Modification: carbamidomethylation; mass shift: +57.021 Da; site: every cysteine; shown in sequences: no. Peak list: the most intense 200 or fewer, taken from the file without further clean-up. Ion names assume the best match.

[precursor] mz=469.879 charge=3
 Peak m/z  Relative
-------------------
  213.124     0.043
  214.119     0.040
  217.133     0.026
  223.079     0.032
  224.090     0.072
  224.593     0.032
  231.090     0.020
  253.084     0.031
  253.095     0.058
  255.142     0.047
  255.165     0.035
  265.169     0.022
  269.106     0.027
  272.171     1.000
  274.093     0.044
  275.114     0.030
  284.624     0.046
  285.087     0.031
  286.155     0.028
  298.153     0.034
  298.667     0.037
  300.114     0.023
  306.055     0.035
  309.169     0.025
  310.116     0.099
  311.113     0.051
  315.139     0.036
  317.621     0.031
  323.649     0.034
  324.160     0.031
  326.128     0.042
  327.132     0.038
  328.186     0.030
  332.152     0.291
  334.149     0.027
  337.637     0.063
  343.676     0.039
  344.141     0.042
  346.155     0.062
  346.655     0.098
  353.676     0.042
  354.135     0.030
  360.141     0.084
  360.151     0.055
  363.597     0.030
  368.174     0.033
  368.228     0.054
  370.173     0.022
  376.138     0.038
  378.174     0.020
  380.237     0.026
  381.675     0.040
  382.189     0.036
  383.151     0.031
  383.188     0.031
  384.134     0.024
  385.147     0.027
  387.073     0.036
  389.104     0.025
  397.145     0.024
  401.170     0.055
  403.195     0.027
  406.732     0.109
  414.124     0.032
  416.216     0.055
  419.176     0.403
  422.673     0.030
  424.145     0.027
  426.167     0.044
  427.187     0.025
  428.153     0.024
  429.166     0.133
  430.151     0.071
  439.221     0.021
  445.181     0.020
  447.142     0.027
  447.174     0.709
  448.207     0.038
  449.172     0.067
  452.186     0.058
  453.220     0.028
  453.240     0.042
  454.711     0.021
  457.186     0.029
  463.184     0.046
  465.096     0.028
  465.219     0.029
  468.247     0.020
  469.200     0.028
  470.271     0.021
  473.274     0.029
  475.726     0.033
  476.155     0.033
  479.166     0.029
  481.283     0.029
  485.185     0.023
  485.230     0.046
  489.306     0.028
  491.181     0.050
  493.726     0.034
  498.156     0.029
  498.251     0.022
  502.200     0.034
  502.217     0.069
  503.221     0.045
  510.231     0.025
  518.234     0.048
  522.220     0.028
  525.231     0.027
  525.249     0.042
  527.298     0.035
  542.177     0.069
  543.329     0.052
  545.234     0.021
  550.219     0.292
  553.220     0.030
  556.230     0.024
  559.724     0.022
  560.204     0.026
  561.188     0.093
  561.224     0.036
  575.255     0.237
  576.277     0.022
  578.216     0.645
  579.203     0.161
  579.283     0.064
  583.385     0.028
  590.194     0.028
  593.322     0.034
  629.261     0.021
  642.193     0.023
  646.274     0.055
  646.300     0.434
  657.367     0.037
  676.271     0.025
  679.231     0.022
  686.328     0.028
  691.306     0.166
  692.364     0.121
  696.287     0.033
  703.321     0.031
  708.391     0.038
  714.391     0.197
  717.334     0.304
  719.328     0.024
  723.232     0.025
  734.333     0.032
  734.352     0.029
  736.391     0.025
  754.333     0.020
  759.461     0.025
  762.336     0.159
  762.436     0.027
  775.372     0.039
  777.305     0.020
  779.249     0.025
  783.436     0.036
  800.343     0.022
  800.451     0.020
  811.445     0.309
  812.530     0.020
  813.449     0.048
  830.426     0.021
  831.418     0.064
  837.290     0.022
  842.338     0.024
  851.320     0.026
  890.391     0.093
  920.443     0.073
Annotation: 272.171 y2 +PR, 518.234 y4 +MD, 575.255 y5 +G, 646.300 y6 +A, 323.649 y6^2+, 717.334 y7 +A, 830.426 y8 +L, 253.095 b2 +DH, 310.116 b3 +G, 447.174 b4 +H, 224.090 b4^2+, 578.216 b5 +M, 691.306 b6 +L, 346.155 b6^2+, 762.336 b7 +A, 381.675 b7^2+, 890.391 b9 +AG, 255.142 y2-NH3, 370.173 y3-NH3, 629.261 y6-NH3, 315.139 y6-NH3^2+, 429.166 b4-H2O, 560.204 b5-H2O, 502.217 b10-H2O^2+, 559.724 b11-H2O^2+, 550.219 a5, 269.106 int. HM, 326.128 int. GHM, 382.189 int. HML, 224.593 b4^2+ isotope
Peptide candidates: {"DHGHMLAAGMDPR": 0.99}
Monoisotopic mass: 1406.6183 Da; From protein: Pyruvate dehydrogenase E1 component subunit alpha (pdhA, A0A0H3C8U6); Position in protein: 87-99; Observed mass: 1406.615 Da

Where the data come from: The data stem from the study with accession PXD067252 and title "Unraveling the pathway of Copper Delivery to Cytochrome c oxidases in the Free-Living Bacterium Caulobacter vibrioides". In terms of species, the sample is from Caulobacter vibrioides NA1000. Sample conditions: strain: NA1000; material: whole cells. The proteins underwent trypsin digestion. Instrument of acquisition: timsTOF Pro.